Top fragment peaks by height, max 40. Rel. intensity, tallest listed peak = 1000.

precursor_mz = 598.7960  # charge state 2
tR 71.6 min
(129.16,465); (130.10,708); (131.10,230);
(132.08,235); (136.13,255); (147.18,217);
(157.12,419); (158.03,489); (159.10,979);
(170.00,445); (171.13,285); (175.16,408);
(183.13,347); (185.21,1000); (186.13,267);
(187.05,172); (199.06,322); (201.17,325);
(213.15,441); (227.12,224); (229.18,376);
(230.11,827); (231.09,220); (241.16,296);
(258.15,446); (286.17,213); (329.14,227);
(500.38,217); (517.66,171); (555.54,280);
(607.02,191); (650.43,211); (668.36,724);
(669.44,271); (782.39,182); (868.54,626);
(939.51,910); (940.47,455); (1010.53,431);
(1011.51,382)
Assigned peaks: [(175.16, "y1"), (668.36, "y5"), (868.54, "y7"), (939.51, "y8"), (1010.53, "y9"), (258.15, "b2"), (329.14, "b3"), (157.12, "y1-H2O"), (650.43, "y5-H2O"), (241.16, "b2-NH3"), (230.11, "a2"), (136.13, "imm Y"), (669.44, "y5+i"), (940.47, "y8+i")]
Proposed sequence: WAASISGYWR
Conf.: 0.99
PTMs: none | Chemical formula: C57H77N15O14 | Precursor mass error: +0.0 ppm | Share of listed intensity explained: 41% | Cleavages seen: 5 of 9 | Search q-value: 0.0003 | Precursor neutral mass: 1195.577 Da | Order taken from the database: S4-I5, S6-W9

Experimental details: Species sampled: Mycolicibacterium smegmatis. Conditions of this sample: material: whole cells; medium: Middlebrook 7H9; time: mid-exponential phase (OD600 0.8); genotype: wild type. Proteins were proteolysed with trypsin. Recorded on Orbitrap Fusion. Fragment m/z values are accurate only to about 0.5.